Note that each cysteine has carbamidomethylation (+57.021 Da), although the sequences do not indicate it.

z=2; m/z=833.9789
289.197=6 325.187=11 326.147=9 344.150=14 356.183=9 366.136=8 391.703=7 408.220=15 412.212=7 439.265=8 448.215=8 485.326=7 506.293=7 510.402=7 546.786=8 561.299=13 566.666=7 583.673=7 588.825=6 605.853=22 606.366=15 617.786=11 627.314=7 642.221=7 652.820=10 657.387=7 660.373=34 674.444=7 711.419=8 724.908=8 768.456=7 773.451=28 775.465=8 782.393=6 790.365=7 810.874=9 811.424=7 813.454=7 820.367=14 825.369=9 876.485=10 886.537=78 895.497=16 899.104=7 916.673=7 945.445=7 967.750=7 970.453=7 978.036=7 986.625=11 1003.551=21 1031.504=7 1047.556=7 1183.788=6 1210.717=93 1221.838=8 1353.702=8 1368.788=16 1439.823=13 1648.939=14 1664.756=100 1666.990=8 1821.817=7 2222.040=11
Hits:
1. INAGTPQVLLVLTDGR | high
Mods: none
Precursor mass error: +1.1 ppm
Cleavages seen: 8 of 15
Protein match: Collagen alpha-6(VI) chain (Col6a6, Q8C6K9)
Order taken from the database: I1-N2, G4-T5, P6-V8, T13-R16
Peak assignments:
- 325.187: PQV internal
- 448.215: y4+
- 561.299: y5+
- 660.373: y6+
- 773.451: y7+
- 886.537: y8+
- 1210.717: y11+
- 1368.788: y13+
- 1439.823: y14+

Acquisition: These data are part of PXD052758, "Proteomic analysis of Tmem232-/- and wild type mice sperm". The sample originates from Mus musculus. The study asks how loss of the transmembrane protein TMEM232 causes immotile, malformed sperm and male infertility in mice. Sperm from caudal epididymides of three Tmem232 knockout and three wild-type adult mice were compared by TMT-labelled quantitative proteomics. The sample: material: sperm from caudal epididymis; time: 8 weeks old; multiplexed genotypes: Tmem232 knockout and wild type. The digest was prepared with trypsin. Instrument used: timsTOF Pro. Fragments with a clear isotope pattern were recalculated as singly charged ions.